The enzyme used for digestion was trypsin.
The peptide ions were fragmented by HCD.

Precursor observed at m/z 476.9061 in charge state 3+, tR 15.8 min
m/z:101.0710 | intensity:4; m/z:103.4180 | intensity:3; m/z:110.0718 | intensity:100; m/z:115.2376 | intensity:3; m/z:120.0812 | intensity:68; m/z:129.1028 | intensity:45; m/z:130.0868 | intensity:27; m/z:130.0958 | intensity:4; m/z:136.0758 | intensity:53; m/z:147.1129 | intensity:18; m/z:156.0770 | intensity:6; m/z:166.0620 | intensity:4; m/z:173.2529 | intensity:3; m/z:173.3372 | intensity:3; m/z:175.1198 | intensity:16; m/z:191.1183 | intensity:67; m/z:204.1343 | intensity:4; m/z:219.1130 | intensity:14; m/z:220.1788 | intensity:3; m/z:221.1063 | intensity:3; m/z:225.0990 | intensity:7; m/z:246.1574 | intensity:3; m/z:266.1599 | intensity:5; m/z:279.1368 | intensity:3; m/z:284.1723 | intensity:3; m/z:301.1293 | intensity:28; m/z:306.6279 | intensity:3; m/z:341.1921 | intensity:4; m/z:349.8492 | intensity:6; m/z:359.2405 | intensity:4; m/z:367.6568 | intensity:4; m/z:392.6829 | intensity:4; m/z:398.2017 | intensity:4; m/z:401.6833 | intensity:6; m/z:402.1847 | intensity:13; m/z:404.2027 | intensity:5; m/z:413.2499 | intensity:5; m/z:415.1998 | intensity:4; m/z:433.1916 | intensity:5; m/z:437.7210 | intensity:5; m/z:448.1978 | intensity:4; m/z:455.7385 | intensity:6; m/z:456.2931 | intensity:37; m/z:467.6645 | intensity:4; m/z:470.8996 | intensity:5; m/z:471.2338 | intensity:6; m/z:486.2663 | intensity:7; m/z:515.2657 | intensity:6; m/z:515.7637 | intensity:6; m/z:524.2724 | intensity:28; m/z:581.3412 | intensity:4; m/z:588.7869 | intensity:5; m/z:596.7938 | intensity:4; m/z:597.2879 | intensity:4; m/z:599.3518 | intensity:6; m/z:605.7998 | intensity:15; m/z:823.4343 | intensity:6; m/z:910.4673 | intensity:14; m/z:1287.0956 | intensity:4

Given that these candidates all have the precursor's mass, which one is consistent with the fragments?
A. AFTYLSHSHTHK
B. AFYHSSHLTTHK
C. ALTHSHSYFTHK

Option B.

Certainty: 98%
Identified fragments:
y1 +K	147.1129
y2 +H	284.1723
y4 +TT	486.2663
y5 +L	599.3518
y7 +SH	823.4343
y8 +S	910.4673
y8(2+)	455.7385
y9(2+) +H	524.2724
y9(3+)	349.8492
y10(2+) +Y	605.7998
y10(3+)	404.2027
b2 +AF	219.1130
y1-18	129.1028
y1-17	130.0868
y2-18	266.1599
y5-18	581.3412
y9-18(2+)	515.2657
y9-17(2+)	515.7637
y10-18(2+)	596.7938
y10-17(2+)	597.2879
a2	191.1183
parent-18(3+)	470.8996
parent-17(3+)	471.2338
internal HS	225.0990
internal YH	301.1293
internal FYH	448.1978
immonium H	110.0718
immonium F	120.0812
immonium Y	136.0758